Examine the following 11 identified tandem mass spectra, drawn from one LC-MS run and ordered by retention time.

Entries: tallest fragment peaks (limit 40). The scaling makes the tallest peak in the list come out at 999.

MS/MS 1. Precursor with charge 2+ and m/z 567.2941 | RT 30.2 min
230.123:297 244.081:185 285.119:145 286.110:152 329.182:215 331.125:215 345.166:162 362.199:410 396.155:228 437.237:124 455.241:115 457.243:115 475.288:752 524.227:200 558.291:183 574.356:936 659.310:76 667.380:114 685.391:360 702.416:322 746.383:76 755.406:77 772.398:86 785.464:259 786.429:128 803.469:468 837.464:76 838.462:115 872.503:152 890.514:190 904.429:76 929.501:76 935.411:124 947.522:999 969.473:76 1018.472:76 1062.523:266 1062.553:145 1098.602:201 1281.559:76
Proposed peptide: ADGSTQVINTK (firm, 99%)
Molecular formula: C46H80N14O19
Error: +1.1 ppm
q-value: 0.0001
Species: Xenopus laevis
Peak annotations:
947.522,y9
574.356,y5
475.288,y4
803.469,y7
362.199,y3
685.391,y6-NH3
702.416,y6
785.464,y7-H2O
329.182,int(TQV)
331.125,b4
558.291,p-H2O 2+
1062.553,y10
786.429,y7-NH3
437.237,y8-NH3 2+
772.398,b8
659.310,b7
929.501,y9-H2O
969.473,b10-H2O

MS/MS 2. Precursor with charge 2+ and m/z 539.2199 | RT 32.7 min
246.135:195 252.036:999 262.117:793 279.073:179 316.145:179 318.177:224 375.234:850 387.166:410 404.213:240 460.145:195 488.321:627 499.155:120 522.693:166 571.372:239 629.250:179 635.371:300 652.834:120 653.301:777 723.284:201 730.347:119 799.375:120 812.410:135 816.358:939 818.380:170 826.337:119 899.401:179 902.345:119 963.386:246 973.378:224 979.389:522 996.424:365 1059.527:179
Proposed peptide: NM(+15.99)YDYEAR (good, 90%)
Molecular formula: C45H64N12O17S
Error: +1.8 ppm
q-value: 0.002
Species: Xenopus laevis
Peak annotations:
816.358,y6
653.301,y5
963.386,y7

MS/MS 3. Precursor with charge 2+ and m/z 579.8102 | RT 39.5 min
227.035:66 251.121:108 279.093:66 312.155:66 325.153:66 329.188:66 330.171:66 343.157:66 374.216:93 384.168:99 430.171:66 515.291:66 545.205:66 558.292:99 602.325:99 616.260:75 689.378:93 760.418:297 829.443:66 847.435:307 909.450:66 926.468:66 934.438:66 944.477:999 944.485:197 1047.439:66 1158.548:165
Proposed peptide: ITPSASSSVPGR (good, 90%)
Molecular formula: C48H83N15O18
Error: +1.5 ppm
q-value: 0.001
Species: Xenopus laevis
Peak annotations:
944.477,y10
847.435,y9
602.325,y6
515.291,y5
926.468,y10-H2O
329.188,y3
909.450,b10-H2O

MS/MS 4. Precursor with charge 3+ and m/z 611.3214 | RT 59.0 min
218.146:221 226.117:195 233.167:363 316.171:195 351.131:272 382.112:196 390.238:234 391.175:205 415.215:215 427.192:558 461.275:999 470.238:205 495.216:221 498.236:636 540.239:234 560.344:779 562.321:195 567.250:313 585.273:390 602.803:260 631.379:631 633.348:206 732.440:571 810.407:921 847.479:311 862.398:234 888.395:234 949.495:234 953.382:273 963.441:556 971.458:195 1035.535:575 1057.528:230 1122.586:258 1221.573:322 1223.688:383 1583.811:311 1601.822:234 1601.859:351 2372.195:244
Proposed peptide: VLPSGGQASSTDTAVATAAK (good, 90%)
Molecular formula: C76H130N22O30
Error: +5.5 ppm
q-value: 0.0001
Species: Xenopus laevis
Peak annotations:
461.275,y5
810.407,y18 2+
560.344,y6
498.236,int(PSGGQA)
631.379,y7
1035.535,y11
732.440,y8
1122.586,y12
390.238,y4
218.146,y2

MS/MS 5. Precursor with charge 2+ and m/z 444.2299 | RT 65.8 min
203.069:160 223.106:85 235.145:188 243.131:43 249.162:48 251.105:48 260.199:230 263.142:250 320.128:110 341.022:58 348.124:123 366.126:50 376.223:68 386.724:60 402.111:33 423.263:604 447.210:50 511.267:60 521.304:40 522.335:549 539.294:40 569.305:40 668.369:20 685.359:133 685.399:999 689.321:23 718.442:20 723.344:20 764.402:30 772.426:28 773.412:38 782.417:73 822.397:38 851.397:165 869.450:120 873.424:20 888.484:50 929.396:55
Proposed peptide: DSYVYLK (firm, 99%)
Molecular formula: C42H62N8O13
Error: +1.8 ppm
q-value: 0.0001
Peak annotations:
685.399,y5
423.263,y3
522.335,y4
263.142,int(YV)
260.199,y2
235.145,int(YV-CO)
203.069,b2
348.124,b3-H2O
376.223,int(VYL)
386.724,y6 2+
366.126,b3
251.105,int(SY)
539.294,int(YVYL)
772.426,y6
668.369,y5-NH3
723.344,b6-H2O

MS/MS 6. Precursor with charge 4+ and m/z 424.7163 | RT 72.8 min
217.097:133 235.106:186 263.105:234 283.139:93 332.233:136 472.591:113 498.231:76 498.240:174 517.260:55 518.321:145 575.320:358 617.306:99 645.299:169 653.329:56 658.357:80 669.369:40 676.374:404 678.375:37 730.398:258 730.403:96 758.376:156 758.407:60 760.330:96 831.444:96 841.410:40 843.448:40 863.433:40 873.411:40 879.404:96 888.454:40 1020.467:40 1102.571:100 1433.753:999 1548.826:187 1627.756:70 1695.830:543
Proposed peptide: FDPERDFLTGADGKK (good, 90%)
Molecular formula: C75H114N20O25
Error: +5.7 ppm
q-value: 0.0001
Peak annotations:
1433.753,y13
676.374,y7
575.320,y6
263.105,b2
235.106,a2
645.299,b5
332.233,y3
617.306,a5
760.330,b6
658.357,y7-H2O
498.231,int(DPER)
517.260,b14 3+
1020.467,b8

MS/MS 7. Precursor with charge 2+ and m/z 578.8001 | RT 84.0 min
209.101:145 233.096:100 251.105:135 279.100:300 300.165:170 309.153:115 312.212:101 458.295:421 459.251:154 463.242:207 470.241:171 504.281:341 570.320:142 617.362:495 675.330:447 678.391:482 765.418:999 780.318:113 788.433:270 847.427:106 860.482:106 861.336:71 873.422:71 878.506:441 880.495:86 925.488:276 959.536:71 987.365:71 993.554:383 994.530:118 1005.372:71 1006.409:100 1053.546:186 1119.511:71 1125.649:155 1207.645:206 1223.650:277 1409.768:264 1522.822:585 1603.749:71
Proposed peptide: YDISGYPTIK (good, 90%)
Molecular formula: C54H81N11O17
Error: +3.9 ppm
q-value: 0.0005
Peak annotations:
765.418,y7
678.391,y6
878.506,y8
458.295,y4
279.100,b2
251.105,a2
860.482,y8-H2O

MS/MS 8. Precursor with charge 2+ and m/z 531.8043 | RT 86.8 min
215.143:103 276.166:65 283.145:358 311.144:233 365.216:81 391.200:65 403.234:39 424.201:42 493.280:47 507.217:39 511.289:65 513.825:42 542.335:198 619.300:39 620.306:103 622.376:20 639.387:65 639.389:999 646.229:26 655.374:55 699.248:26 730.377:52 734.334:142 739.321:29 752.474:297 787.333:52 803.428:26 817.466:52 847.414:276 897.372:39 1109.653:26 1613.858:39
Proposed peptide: YFIPPAVGAK (good, 90%)
Molecular formula: C53H79N11O12
Error: +2.9 ppm
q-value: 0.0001
Peak annotations:
283.145,a2
752.474,y8
311.144,b2
542.335,y6
365.216,int(PPAV)
639.387,y7
493.280,int(PPAVGA)

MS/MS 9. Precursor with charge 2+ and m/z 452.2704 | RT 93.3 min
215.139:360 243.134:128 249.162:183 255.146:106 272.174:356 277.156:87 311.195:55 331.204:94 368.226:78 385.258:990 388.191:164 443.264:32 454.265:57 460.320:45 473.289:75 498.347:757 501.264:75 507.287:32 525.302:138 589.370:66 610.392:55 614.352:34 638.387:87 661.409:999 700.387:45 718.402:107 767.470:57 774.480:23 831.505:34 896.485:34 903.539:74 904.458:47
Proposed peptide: ELYILPR (firm, 99%)
Molecular formula: C43H70N10O11
Error: +4.1 ppm
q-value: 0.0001
Peak annotations:
661.409,y5
385.258,y3
498.347,y4
215.139,a2
272.174,y2
249.162,int(LY-CO)
388.191,b3-H2O
243.134,b2
255.146,y2-NH3
331.204,y5 2+
277.156,int(LY)
368.226,y3-NH3
501.264,b4-H2O
903.539,p
614.352,b5-H2O
443.264,p-H2O 2+
774.480,y6

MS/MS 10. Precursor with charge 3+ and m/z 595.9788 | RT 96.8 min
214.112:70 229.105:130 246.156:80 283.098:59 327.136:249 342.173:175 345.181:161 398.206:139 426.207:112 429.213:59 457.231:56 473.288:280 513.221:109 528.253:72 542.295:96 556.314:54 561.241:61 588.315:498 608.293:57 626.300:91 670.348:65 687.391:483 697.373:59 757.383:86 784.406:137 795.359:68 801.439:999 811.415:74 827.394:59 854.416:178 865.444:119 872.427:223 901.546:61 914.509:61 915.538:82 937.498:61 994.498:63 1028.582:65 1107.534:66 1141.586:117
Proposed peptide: ETNVSLNNLNVDQVAR (good, 90%)
Molecular formula: C73H124N24O28
Error: +7.2 ppm
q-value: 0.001
Species: Xenopus laevis
Peak annotations:
801.439,y7
588.315,y5
687.391,y6
473.288,y4
327.136,b3-H2O
872.427,b8
854.416,b8-H2O
784.406,y7-NH3
426.207,b4-H2O
513.221,b5-H2O
246.156,y2
670.348,y6-NH3
914.509,y8
429.213,int(SLNN)

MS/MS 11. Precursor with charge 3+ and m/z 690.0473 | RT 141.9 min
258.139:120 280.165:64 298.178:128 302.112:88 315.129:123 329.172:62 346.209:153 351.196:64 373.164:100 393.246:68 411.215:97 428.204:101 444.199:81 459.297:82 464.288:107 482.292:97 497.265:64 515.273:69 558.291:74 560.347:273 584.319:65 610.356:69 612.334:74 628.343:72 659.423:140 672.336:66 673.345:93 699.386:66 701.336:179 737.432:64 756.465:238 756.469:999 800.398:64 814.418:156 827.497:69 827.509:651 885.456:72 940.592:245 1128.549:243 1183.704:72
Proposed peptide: AAWDSGLIANEIAPVTIAQK (good, 90%)
Molecular formula: C93H150N24O29
Error: +9.7 ppm
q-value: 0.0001
Peak annotations:
560.347,y5
940.592,y9
1128.549,b11
756.465,y7
701.336,b7
814.418,b8
346.209,y3
659.423,y6
298.178,int(PVT)
459.297,y4
444.199,b4
885.456,b9
827.497,y8

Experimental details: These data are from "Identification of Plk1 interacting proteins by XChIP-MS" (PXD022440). Sample from Xenopus laevis. Protein cleavage by trypsin. Spectra from TripleTOF 4600.